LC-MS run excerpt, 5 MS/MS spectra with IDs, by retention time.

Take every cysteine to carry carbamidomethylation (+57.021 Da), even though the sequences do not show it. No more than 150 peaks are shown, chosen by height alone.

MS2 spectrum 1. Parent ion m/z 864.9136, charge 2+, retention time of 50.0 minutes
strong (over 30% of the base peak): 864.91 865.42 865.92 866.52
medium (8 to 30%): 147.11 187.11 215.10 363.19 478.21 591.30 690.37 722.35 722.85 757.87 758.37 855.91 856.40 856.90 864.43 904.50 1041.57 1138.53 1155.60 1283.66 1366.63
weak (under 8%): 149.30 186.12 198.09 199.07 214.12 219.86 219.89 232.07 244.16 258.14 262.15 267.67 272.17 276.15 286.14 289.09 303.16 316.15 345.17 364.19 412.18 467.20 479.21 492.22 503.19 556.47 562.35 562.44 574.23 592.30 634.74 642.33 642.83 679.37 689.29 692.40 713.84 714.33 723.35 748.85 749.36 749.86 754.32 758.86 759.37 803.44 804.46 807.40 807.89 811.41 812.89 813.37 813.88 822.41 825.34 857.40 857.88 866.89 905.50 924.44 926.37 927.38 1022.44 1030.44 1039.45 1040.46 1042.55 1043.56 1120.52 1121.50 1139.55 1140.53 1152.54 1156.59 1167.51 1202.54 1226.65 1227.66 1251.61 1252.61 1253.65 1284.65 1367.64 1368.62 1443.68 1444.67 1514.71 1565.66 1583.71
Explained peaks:
147.11	y1
276.15	y2
363.19	y3
478.21	y4
591.30	y5
690.37	y6
803.44	y7
904.50	y8
1041.57	y9
1155.60	y10
1226.65	y11
1283.66	y12
642.33	y12(2+)
1443.68	y13
722.35	y13(2+)
1514.71	y14
757.87	y14(2+)
807.40	y15(2+)
215.10	b2
286.14	b3
503.19	b5
574.23	b6
825.34	b8
926.37	b9
1039.45	b10
1138.53	b11
1251.61	b12
1366.63	b13
345.17	y3-18
713.84	y13-17(2+)
748.85	y14-18(2+)
749.36	y14-17(2+)
1022.44	b10-17
1120.52	b11-18
1121.50	b11-17
1565.66	b15-17
187.11	a2
258.14	a3
855.91	precursor-18(2+)
856.40	precursor-17(2+)
864.91	precursor(2+)
232.07	int. AC
289.09	int. ACG
316.15	int. LDS
364.19	y3 13C
592.30	y5 13C
642.83	y12(2+) 13C
722.85	y13(2+) 13C
723.35	y13(2+) 13C2
749.86	y14-17(2+) 13C
758.37	y14(2+) 13C
758.86	y14(2+) 13C2
759.37	y14(2+) 13C3
807.89	y15(2+) 13C
856.90	precursor-17(2+) 13C
865.42	precursor(2+) 13C
865.92	precursor(2+) 13C2
905.50	y8 13C
927.38	b9 13C
1040.46	b10 13C
1156.59	y10 13C
1227.66	y11 13C
1252.61	b12 13C
1367.64	b13 13C
1444.67	y13 13C
Sequences that fit:
1. DVACGANHTLVLDSQ(deam)K | very strong, 99%

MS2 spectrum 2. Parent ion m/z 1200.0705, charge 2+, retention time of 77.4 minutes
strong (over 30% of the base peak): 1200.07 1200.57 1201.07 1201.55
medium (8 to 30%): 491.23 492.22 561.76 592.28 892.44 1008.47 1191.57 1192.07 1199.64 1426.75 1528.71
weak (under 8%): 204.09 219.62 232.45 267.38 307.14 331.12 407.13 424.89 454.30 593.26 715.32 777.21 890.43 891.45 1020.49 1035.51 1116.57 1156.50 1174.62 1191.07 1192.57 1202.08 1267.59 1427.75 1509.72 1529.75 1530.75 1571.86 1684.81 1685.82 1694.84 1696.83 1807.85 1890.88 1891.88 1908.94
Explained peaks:
307.14	y2
491.23	y4
592.28	y5
890.43	y8
1528.71	y13
1684.81	y15
892.44	y16(2+)
331.12	b3
715.32	b7
1008.47	b10
1807.85	b17
1890.88	b18-18
1191.07	precursor-18(2+)
1191.57	precursor-17(2+)
1200.07	precursor(2+)
1192.07	precursor-17(2+) 13C
1192.57	precursor-17(2+) 13C2
1200.57	precursor(2+) 13C
1201.07	precursor(2+) 13C2
1685.82	y15 13C
1891.88	b18-18 13C
Sequences that fit:
1. SNELGDVGVHCVLQ(deam)GLQTPSCK | strong, 90%

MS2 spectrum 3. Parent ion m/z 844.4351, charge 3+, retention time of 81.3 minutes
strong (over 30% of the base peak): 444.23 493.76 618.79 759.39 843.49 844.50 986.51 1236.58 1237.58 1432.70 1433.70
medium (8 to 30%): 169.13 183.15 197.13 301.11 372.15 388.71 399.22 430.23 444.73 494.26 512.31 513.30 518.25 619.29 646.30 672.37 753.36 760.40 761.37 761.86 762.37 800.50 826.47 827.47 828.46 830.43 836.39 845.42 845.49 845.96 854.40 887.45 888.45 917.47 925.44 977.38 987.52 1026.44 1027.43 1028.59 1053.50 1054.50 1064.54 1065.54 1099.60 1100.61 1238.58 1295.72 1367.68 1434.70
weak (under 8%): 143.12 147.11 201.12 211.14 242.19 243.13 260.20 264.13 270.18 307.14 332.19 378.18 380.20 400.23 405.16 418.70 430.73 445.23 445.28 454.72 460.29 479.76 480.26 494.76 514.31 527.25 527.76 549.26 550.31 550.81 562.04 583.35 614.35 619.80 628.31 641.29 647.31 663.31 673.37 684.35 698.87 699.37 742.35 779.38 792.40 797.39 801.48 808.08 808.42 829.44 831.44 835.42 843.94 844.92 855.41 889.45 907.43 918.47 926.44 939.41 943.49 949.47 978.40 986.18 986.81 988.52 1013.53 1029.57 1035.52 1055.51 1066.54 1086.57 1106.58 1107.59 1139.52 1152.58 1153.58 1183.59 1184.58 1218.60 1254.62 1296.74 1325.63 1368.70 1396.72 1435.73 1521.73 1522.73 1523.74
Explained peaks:
147.11	y1
260.20	y2
779.38	y7
939.41	y8
1026.44	y9
1139.52	y10
1236.58	y11
618.79	y11(2+)
1432.70	y13
943.49	y17(2+)
405.16	b3
518.25	b4
646.30	b5
759.39	b6
380.20	b6(2+)
887.45	b7
444.23	b7(2+)
986.51	b8
493.76	b8(2+)
1099.60	b9
550.31	b9(2+)
1295.72	b11
242.19	y2-18
761.37	y7-18
169.13	int. PV-28
183.15	int. IP-28
197.13	int. PV
201.12	int. IS
211.14	int. IP
444.73	b7(2+) 13C
445.23	b7(2+) 13C2
494.26	b8(2+) 13C
494.76	b8(2+) 13C2
619.29	y11(2+) 13C
619.80	y11(2+) 13C2
647.31	b5 13C
760.40	b6 13C
762.37	y7-18 13C
888.45	b7 13C
889.45	b7 13C2
987.52	b8 13C
988.52	b8 13C2
1100.61	b9 13C
1237.58	y11 13C
1238.58	y11 13C2
1433.70	y13 13C
1434.70	y13 13C2
Sequences that fit:
1. (carb)-SHHLQLQVIPVPISCSTTDDIK | very strong, 99%

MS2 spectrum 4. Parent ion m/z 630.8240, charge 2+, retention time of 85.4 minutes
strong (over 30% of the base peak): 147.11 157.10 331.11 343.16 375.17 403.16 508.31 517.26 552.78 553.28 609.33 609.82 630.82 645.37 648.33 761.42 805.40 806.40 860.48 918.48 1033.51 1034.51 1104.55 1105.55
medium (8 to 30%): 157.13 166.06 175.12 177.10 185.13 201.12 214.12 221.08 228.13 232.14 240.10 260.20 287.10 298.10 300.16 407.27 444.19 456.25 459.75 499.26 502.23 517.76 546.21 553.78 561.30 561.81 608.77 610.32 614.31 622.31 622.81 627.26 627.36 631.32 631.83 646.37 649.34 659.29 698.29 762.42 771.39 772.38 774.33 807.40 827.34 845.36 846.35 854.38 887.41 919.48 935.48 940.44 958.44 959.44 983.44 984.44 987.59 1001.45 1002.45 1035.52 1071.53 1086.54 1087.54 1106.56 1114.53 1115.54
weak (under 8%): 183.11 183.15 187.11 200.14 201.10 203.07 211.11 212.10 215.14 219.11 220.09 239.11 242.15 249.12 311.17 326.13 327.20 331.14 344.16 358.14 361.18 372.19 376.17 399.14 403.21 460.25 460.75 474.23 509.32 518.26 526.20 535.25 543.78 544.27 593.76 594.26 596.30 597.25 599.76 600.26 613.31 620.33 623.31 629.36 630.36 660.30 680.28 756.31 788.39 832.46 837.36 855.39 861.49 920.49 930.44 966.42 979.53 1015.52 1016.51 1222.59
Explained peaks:
147.11	y1
260.20	y2
407.27	y3
508.31	y4
645.37	y5
805.40	y6
403.21	y6(2+)
918.48	y7
459.75	y7(2+)
1033.51	y8
517.26	y8(2+)
1104.55	y9
552.78	y9(2+)
157.10	b1
228.13	b2
343.16	b3
456.25	b4
854.38	b7
1001.45	b8
1114.53	b9
627.36	y5-18
1086.54	y9-18
543.78	y9-18(2+)
544.27	y9-17(2+)
983.44	b8-18
200.14	a2
622.31	precursor-17(2+)
630.82	precursor(2+)
239.11	int. HT
249.12	int. TF
298.10	int. CH
300.16	int. ADL
399.14	int. CHT
526.20	int. DLCH
546.21	int. CHTF
344.16	b3 13C
460.25	y7(2+) 13C
460.75	y7(2+) 13C2
509.32	y4 13C
517.76	y8(2+) 13C
518.26	y8(2+) 13C2
553.28	y9(2+) 13C
553.78	y9(2+) 13C2
622.81	precursor-17(2+) 13C
623.31	precursor-17(2+) 13C2
646.37	y5 13C
806.40	y6 13C
807.40	y6 13C2
919.48	y7 13C
920.49	y7 13C2
984.44	b8-18 13C
1002.45	b8 13C
1034.51	y8 13C
1035.52	y8 13C2
1087.54	y9-18 13C
1105.55	y9 13C
1106.56	y9 13C2
1115.54	b9 13C
Sequences that fit:
1. (carb)-IADLCHTFIK | very strong, 99%

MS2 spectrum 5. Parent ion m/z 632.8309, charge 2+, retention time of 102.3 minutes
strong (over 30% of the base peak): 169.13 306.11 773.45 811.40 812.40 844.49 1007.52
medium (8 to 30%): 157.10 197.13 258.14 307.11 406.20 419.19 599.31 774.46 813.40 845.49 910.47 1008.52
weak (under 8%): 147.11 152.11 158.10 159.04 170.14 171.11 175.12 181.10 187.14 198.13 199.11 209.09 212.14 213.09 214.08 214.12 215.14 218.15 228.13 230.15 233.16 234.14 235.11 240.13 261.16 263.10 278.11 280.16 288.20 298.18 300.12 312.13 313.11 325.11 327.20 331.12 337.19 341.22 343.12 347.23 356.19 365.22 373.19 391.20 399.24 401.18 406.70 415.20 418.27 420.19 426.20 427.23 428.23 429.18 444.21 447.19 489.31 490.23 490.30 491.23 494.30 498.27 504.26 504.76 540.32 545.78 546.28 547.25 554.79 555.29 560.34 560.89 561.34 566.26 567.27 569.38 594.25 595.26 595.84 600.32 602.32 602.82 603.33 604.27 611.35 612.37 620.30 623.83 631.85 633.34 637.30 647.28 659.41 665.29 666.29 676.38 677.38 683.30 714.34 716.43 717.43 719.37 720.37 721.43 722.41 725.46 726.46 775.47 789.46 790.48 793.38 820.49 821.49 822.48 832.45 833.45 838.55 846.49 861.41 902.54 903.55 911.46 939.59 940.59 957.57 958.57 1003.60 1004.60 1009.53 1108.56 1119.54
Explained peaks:
147.11	y1
218.15	y2
365.22	y3
599.31	y5
714.34	y6
811.40	y7
406.20	y7(2+)
910.47	y8
1007.52	y9
504.26	y9(2+)
1108.56	y10
554.79	y10(2+)
157.10	b1
258.14	b2
793.38	y7-18
545.78	y10-18(2+)
240.13	b2-18
337.19	b3-18
230.15	a2
327.20	a3
623.83	precursor-18(2+)
280.16	int. TPV-18
298.18	int. TPV
300.12	int. PDS
447.19	int. PDSF
594.25	int. PDSFF
665.29	int. PDSFFA
158.10	b1 13C
406.70	y7(2+) 13C
504.76	y9(2+) 13C
546.28	y10-18(2+) 13C
555.29	y10(2+) 13C
595.26	int. PDSFF 13C
600.32	y5 13C
666.29	int. PDSFFA 13C
812.40	y7 13C
813.40	y7 13C2
1008.52	y9 13C
1009.53	y9 13C2
Sequences that fit:
1. (carb)-LTPVPDSFFAK | very strong, 99%

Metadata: The sample analysed here came from Homo sapiens. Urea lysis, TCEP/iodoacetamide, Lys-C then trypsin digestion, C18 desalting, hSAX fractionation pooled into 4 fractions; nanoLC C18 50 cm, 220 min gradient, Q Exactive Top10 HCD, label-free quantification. Recorded for this sample: strain: NB4; material: cells; medium: RPMI-1640; method: label-free nanoLC-MS/MS, Q Exactive, Top10 HCD. The enzyme used for digestion was trypsin. Method used for fragmentation: HCD.